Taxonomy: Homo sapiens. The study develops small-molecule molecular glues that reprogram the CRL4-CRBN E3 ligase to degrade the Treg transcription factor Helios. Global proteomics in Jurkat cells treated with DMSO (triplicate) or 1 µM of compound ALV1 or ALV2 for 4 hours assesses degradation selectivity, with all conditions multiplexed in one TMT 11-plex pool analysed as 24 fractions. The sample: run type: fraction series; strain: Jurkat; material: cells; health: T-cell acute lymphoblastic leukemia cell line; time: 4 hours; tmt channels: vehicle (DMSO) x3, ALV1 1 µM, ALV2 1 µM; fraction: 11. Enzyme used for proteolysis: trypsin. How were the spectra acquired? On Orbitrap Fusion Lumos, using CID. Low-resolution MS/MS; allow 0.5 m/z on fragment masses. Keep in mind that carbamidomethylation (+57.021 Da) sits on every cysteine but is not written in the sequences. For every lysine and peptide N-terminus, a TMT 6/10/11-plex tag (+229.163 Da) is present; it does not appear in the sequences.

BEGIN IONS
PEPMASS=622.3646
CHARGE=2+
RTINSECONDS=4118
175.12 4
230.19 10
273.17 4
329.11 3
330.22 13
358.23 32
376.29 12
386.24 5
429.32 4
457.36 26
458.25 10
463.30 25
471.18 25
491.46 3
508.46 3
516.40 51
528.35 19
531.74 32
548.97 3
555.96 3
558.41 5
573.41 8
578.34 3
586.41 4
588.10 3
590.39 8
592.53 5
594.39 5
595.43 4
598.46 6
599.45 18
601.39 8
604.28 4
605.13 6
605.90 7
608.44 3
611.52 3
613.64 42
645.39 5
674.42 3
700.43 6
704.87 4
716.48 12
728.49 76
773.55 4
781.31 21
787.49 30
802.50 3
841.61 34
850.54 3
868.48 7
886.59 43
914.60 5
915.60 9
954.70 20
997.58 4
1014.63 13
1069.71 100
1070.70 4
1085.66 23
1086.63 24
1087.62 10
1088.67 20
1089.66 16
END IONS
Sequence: QVAAELLDR [99%]
Molecular formula: C51[13C]4H95N14[15N]O17
Precursor mass error: +0.9 ppm
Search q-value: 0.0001
Identified fragments: 175.12 y1 +R, 516.40 y4 +LLD, 645.39 y5 +E, 716.48 y6 +A, 787.49 y7 +A, 886.59 y8 +V, 358.23 b1 +Q, 457.36 b2 +V, 528.35 b3 +A, 599.45 b4 +A, 728.49 b5 +E, 841.61 b6 +L, 954.70 b7 +L, 1069.71 b8 +D, 273.17 y2-NH3, 386.24 y3-NH3, 868.48 y8-H2O, 330.22 a1, 429.32 a2, 613.64 prec-H2O 2+, 458.25 b2 M+1, 1070.70 b8 M+1